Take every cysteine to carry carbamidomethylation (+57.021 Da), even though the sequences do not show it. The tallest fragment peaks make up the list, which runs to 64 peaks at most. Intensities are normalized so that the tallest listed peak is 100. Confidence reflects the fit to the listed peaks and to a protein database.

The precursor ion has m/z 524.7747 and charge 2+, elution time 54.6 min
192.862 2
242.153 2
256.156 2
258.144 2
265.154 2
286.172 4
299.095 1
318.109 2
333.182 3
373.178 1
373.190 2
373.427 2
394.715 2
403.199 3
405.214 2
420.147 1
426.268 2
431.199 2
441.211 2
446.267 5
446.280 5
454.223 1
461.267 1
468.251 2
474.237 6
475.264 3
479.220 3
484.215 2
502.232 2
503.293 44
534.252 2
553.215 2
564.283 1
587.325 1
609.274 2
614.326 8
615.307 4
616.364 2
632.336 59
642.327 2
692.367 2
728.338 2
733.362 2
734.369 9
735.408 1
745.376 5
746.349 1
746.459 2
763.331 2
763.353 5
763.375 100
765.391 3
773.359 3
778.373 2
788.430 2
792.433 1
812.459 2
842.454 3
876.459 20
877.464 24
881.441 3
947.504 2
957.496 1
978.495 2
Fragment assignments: y3 = 333.182, y4 = 446.267, y5 = 503.293, y6 = 632.336, y7 = 763.375, y8 = 876.459, y9 = 947.504, b3 = 286.172, y6-H2O = 614.326, y6-NH3 = 615.307, y7-H2O = 745.376, y7-NH3 = 746.349, y7-H2O(2+) = 373.190, int(MEG) = 318.109
Leading candidate: TAIMEGLASR (almost certain, 99%)
Molecular formula: C43H77N13O15S
Precursor error: -3.3 ppm
Organism: Schizosaccharomyces pombe
Order not fixed by the main ion series: A8-R10

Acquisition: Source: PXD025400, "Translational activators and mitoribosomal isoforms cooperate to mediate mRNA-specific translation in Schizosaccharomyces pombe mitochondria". The sample under study is from Schizosaccharomyces pombe 927. Anti-cMyc immunoprecipitation from mitochondria (Mg2+), short SDS-PAGE migration, Coomassie staining, in-gel trypsin digestion; nanoElute C18 Aurora column 100 min gradient, timsTOF Pro PASEF DDA, m/z 100-1700. Recorded for this sample: material: mitochondria; extract: anti-cMyc immunoprecipitate. Protease for the digest: trypsin. MS used: timsTOF Pro.